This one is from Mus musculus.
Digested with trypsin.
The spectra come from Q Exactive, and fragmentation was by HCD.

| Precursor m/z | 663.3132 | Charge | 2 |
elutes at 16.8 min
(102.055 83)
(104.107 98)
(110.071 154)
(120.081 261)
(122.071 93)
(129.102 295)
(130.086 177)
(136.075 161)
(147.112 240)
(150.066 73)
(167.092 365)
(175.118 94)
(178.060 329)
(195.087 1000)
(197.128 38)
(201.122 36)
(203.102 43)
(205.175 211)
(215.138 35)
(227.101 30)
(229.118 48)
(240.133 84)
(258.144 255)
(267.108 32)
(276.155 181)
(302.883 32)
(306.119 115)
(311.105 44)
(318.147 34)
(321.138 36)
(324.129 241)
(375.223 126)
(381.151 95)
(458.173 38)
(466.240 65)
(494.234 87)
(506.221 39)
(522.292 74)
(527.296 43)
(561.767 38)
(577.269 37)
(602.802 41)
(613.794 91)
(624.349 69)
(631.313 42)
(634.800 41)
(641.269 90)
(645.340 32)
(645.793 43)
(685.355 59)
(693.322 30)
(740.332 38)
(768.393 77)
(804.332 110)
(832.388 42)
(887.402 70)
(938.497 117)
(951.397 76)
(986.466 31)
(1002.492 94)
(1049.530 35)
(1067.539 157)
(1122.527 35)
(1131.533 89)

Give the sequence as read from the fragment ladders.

The precursor has m/z 663.3132 and charge 2+, which gives a neutral mass of 1324.612 Da.

Reading the y ions from the C-terminus, with water plus a proton (19.018) as the start:
y1 147.112: +128.094 = K
y2 276.155: +129.043 = E
y3 375.223: +99.068 = V
y4 522.292: +147.069 = F
y5 685.355: +163.063 = Y
y6 832.388: +147.033 = M(+15.99)
y8 1002.492: +170.104 = a gap that fits A + V, or G + L/I (order open)
y9 1131.533: +129.041 = E
End of the y ladder to MH+: 194.09 = a gap that fits G + H, or P + P (order open)

b ladder, read from the N-terminal end, beginning with a proton (1.007):
b2 195.087: +194.080 = a gap that fits G + H (order open)
b3 324.129: +129.042 = E
b4 381.151: +57.022 = G
b5 494.234: +113.083 = L/I
b6 641.269: +147.035 = M(+15.99)
b7 804.332: +163.063 = Y
b8 951.397: +147.065 = F
What is left from the last b ion to MH+ less water: 356.21 = residues left unassigned

The steps fix <gap 194.080>EGLM[+15.9949]YFVEK, where a mass stands for residues that they leave open. Mass does not tell L from I, so L stands for either.

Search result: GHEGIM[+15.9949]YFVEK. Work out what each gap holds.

- GH: calculated 194.080, observed 194.080
The whole peptide comes to 1324.612 Da, against 1324.612 measured.

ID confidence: confident, 99%
Peak identities: 102.055 [imm(E)]; 110.071 [imm(H)]; 120.081 [imm(F)]; 129.102 [y1-H2O+]; 130.086 [y1-NH3+]; 136.075 [imm(Y)]; 147.112 [y1+]; 167.092 [a2+]; 195.087 [b2+]; 201.122 [int VE-CO]; 229.118 [int VE]; 258.144 [y2-H2O+]; 267.108 [int HE]; 276.155 [y2+]; 306.119 [b3-H2O+]; 311.105 [int M[+15.9949]Y]; 318.147 [int GIM[+15.9949]]; 321.138 [b6++]; 324.129 [b3+]; 375.223 [y3+]; 381.151 [b4+]; 458.173 [int M[+15.9949]YF]; 466.240 [a5+]; 494.234 [b5+]; 522.292 [y4+]; 577.269 [b6-CH4SO+]; 602.802 [y10-CH4SO++]; 631.313 [precursor-CH4SO++]; 634.800 [y10++]; 641.269 [b6+]; 685.355 [y5+]; 740.332 [b7-CH4SO+]; 768.393 [y6-CH4SO+]; 804.332 [b7+]; 832.388 [y6+]; 887.402 [b8-CH4SO+]; 938.497 [y8-CH4SO+]; 951.397 [b8+]; 986.466 [b9-CH4SO+]; 1002.492 [y8+]; 1067.539 [y9-CH4SO+]; 1131.533 [y9+]